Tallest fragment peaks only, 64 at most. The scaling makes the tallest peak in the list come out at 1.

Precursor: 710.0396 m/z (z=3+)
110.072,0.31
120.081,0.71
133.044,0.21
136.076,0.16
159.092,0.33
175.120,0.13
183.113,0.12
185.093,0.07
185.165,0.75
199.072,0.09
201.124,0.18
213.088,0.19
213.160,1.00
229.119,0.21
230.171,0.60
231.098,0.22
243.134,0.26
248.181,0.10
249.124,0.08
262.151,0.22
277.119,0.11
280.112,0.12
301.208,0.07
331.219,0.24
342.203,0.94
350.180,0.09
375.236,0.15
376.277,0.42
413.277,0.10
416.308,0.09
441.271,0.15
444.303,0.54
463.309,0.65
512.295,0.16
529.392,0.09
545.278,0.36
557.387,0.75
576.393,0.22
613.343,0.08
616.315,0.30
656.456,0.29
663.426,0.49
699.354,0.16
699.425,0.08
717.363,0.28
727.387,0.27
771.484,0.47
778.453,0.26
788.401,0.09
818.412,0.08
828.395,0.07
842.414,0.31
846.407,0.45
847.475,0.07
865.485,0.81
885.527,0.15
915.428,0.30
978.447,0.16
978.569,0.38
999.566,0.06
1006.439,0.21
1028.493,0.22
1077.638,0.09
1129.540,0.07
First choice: [+229.1629]-TILVDNNTWN[+0.9840]NTHISR
Certainty: high
Alternatives: [+229.1629]-TILVDNNTWNN[+0.9840]THISR [very low]
These differ only in where the modification sits.
Modifications: a TMT 6/10/11-plex tag on the N-terminus and deamidation on N10; Elemental formula: C89[13C]4H147N26[15N]O30; Bonds covered: 15 of 15; Organism: Mus musculus; Precursor neutral mass: 2127.097 Da
Annotated peaks (top candidate):
175.120  y1
262.151  y2
375.236  y3
512.295  y4
613.343  y5
727.387  y6
842.414  y7
1028.493  y8
1129.540  y9
331.219  b1
444.303  b2
557.387  b3
656.456  b4
771.484  b5
885.527  b6
999.566  b7
416.308  a2
529.392  a3
441.271  int(ILVD)
110.072  immonium H
159.092  immonium W
230.171  intact tag

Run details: The sample was sourced from Mus musculus. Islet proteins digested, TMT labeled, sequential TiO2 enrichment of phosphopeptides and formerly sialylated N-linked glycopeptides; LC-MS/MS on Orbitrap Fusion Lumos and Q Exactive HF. Sample conditions: strain: C57BL/6J; material: pancreatic islets.